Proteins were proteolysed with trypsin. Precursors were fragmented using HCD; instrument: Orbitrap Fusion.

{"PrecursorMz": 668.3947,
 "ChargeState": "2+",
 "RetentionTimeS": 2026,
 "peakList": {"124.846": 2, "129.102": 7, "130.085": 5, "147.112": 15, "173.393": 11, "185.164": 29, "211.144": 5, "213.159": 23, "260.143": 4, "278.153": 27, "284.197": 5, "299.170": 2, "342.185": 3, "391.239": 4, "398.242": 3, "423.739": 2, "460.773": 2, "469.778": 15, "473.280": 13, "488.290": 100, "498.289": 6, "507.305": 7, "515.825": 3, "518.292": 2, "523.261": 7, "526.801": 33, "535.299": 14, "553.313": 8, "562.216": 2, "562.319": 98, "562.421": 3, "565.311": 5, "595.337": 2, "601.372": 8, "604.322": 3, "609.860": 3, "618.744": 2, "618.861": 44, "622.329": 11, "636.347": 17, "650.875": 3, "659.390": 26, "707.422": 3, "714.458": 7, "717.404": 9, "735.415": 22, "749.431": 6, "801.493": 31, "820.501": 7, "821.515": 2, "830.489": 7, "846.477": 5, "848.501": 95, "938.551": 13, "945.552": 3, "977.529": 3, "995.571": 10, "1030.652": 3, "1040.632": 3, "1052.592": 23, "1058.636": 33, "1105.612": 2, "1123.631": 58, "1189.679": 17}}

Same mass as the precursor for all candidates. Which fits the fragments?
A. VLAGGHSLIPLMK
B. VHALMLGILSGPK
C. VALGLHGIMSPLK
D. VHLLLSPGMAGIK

VLAGGHSLIPLMK, labeled A.

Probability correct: 99%
What each peak is: [(488.290, "y4"), (562.319, "y11++"), (848.501, "b9"), (1123.631, "y11"), (618.861, "y12++"), (1058.636, "b11"), (526.801, "y10++"), (801.493, "y7"), (185.164, "a2"), (278.153, "y2"), (659.390, "precursor-H2O++"), (1052.592, "y10"), (213.159, "b2"), (735.415, "b8"), (1189.679, "b12"), (147.112, "y1"), (469.778, "y8++"), (535.299, "b6"), (473.280, "b10++"), (938.551, "y8"), (622.329, "b7"), (995.571, "y9"), (717.404, "b8-H2O"), (601.372, "y5"), (553.313, "y11-H2O++"), (830.489, "b9-H2O"), (507.305, "a6"), (129.102, "y1-H2O"), (820.501, "a9"), (714.458, "y6"), (498.289, "y9++"), (211.144, "internal IP"), (130.085, "y1-NH3"), (284.197, "b3"), (391.239, "y3"), (260.143, "y2-H2O"), (1040.632, "b11-H2O"), (707.422, "a8"), (342.185, "internal PLM"), (609.860, "y12-H2O++"), (604.322, "b7-H2O"), (945.552, "b10"), (398.242, "b5"), (299.170, "internal LAGG"), (1105.612, "y11-H2O"), (595.337, "b12++"), (460.773, "y8-H2O++"), (518.292, "y10-NH3++")]